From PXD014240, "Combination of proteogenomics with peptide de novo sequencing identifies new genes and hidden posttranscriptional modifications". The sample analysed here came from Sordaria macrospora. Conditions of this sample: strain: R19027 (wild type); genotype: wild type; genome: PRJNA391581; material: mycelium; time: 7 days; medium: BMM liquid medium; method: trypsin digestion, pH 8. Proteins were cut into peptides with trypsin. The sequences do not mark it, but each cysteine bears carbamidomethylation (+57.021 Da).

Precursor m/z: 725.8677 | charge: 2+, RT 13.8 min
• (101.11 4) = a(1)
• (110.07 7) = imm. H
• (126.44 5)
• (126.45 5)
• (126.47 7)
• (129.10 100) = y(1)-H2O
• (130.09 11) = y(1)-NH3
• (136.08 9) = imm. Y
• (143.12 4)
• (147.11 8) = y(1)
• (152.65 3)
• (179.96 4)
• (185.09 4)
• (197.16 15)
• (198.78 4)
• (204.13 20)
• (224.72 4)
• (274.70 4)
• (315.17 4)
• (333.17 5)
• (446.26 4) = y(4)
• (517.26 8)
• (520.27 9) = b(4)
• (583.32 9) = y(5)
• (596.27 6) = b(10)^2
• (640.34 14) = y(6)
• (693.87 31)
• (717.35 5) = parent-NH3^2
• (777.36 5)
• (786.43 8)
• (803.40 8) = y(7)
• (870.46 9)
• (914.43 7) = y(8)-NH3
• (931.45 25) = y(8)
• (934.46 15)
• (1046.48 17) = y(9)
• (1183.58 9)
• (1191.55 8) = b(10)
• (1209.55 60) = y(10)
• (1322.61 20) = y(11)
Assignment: KIYDQYGHEGLK
Reliability: 99%
Error: -3.0 ppm
Organism: Sordaria macrospora
Observed mass: 1449.721 Da
Order not shown by the fragments: E9-G10